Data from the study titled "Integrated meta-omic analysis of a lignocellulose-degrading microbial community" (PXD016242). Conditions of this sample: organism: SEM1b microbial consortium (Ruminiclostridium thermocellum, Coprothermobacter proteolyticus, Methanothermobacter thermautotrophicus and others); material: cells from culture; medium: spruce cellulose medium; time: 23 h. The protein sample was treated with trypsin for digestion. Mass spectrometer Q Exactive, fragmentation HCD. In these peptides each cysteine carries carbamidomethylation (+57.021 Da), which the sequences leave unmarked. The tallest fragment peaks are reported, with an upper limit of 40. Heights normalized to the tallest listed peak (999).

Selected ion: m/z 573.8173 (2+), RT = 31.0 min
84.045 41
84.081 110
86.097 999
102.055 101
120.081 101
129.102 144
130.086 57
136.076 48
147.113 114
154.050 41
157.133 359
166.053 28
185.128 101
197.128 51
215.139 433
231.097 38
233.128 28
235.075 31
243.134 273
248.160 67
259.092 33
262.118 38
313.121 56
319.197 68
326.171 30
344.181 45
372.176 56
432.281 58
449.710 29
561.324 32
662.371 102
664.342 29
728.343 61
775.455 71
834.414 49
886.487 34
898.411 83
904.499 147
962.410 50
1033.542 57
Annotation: immonium E-H2O at 84.045, immonium K-NH3 at 84.081, immonium L/I at 86.097, immonium E at 102.055, y1-H2O at 129.102, y1-NH3 at 130.086, y1 at 147.113, int(LA-CO) at 157.133, int(LA) at 185.128, a2 at 215.139, int(TE) at 231.097, b2 at 243.134, y2 at 248.160, int(EE) at 259.092, y3 at 319.197, a3 at 344.181, b3 at 372.176, y4 at 432.281, y5 at 561.324, y6 at 662.371, y7 at 775.455, y8-H2O at 886.487, y8 at 904.499, y9 at 1033.542
Peptide call: LEELTELATK
ID confidence: confident
Mods: none
Calculated monoisotopic mass: 1145.6180 Da
Precursor error: +1.8 ppm
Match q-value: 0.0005
Taxon: Acetivibrio thermocellus
Observed mass: 1145.620 Da
Stretches of unproven order: none